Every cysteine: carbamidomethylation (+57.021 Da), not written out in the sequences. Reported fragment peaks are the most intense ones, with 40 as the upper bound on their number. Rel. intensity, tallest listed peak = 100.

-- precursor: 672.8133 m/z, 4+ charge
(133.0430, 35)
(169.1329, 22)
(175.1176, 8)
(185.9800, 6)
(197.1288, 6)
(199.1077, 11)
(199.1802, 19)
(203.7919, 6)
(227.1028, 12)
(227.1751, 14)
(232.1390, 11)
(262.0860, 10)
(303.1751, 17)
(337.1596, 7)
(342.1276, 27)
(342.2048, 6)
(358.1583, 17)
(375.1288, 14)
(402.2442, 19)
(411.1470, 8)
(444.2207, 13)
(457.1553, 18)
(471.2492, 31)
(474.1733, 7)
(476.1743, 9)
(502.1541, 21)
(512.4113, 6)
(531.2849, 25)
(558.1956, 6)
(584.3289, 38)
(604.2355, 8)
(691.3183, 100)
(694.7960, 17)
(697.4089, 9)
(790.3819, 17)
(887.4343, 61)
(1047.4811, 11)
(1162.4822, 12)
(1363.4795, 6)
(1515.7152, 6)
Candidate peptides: {"ILDELLQTCVDPEDCPVCEVAGR": "firm, 99%"}
Modified residues: only the fixed ones; Elemental formula: C111H182N30O41S3; Monoisotopic mass: 2687.2241 Da; Error: +0.0 ppm; Intensity explained: 85%; Bonds covered: 14 of 22; Protein: von Willebrand factor (VWF, P04275); Protein positions: 1182-1204; Organism: Homo sapiens; Observed mass: 2687.224 Da
Assigned peaks: immonium C(cam) 133.0430 | int. PV-CO 169.1329 | y1 175.1176 | int. PV 197.1288 | int. PE-CO 199.1077 | a2 199.1802 | int. PE 227.1028 | b2 227.1751 | y2 232.1390 | int. TC 262.0860 | y3 303.1751 | y6-H2O++ 337.1596 | int. DPE 342.1276 | b3 342.2048 | int. LDE 358.1583 | int. CVD 375.1288 | y4 402.2442 | y8++ 444.2207 | int. DPED 457.1553 | int. TCVD 476.1743 | int. PEDC 502.1541 | y5 531.2849 | b5 584.3289 | y6 691.3183 | y12++ 694.7960 | b6 697.4089 | y7 790.3819 | y8 887.4343 | y10 1162.4822

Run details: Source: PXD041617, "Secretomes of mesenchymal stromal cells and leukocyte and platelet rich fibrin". This sample is of Homo sapiens origin. Experimental condition: material: L-PRF conditioned medium; extract: conditioned medium, 3 kDa ultrafiltration. The peptides come from proteins digested with trypsin. The instrument was LTQ Orbitrap Elite, and the fragmentation method was HCD.